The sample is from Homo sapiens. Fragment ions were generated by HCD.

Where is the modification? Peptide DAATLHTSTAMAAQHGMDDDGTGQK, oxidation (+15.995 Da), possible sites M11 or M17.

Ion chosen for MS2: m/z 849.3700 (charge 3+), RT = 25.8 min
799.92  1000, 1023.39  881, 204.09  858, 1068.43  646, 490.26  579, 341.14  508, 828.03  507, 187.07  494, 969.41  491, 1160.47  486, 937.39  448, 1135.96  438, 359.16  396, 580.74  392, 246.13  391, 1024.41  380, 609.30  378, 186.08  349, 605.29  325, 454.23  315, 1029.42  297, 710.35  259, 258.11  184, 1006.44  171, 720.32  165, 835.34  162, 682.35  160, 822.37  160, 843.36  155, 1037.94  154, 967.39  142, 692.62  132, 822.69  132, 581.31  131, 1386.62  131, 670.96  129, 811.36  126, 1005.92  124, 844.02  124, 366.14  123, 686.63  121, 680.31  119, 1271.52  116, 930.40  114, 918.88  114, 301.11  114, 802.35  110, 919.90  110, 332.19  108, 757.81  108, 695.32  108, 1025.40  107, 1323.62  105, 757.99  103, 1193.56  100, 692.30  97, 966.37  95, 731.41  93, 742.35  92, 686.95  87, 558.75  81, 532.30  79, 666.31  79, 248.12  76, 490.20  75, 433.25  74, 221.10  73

The modification resides on M11; written in full, DAATLHTSTAM(+15.99)AAQHGMDDDGTGQK. The fragment evidence, y11++ at 580.74, y10 at 1023.39 and y11 at 1160.47, agrees with M11 but not with M17.

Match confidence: 0.99
Peak identities:
187.07  b2
258.11  b3
332.19  y3
341.14  b4-H2O
359.16  b4
433.25  y4
454.23  b5-H2O
490.26  y5
558.75  b11++
580.74  y11++
605.29  y6
609.30  b6
682.35  a7
710.35  b7
720.32  y7
828.03  prec-CH4SO+++
835.34  y8
843.36  prec-H2O+++
918.88  y18++
969.41  y19++
1023.39  y10
1029.42  y20-NH3++
1037.94  y20++
1160.47  y11
1386.62  b14